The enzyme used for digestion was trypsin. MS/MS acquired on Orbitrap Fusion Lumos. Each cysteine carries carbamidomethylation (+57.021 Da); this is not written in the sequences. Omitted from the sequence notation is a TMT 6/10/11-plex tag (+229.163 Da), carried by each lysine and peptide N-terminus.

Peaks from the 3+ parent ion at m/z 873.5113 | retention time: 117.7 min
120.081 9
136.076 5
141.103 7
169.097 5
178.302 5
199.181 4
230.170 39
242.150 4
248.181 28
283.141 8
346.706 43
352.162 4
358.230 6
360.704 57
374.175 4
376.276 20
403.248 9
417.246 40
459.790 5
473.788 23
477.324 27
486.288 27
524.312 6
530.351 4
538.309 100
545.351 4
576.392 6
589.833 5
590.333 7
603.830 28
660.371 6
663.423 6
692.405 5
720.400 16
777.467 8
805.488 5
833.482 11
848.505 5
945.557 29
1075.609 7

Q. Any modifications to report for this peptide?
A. None.

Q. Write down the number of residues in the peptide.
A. The peptide is 19 residues long.

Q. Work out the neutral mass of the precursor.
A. Neutral mass = 3 × (m/z − 1.00728) = 2617.512 Da.

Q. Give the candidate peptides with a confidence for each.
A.
* QQPHLLEMLIQLPANSVTK, very high

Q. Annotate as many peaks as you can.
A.
- 141.103: int. PA-CO
- 169.097: int. PA
- 230.170: cleaved tag
- 242.150: int. IQ
- 283.141: int. PAN
- 358.230: b1
- 360.704: b4++
- 374.175: int. LEM
- 376.276: y1
- 417.246: b5++
- 473.788: b6++
- 477.324: y2
- 486.288: b2
- 538.309: b7++
- 576.392: y3
- 590.333: int. PHLLE
- 603.830: b8++
- 660.371: b9++
- 663.423: y4
- 692.405: a4
- 720.400: b4
- 777.467: y5
- 805.488: a5
- 833.482: b5
- 848.505: y6
- 945.557: y7
- 1075.609: b7

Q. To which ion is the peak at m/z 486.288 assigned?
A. mz=486.288; ion=b2; description=the first 2 residues (QQ), charge 1+

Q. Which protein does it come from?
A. GPI-anchor transamidase component PIGT (Pigt, Q8BXQ2), residues 427 to 445.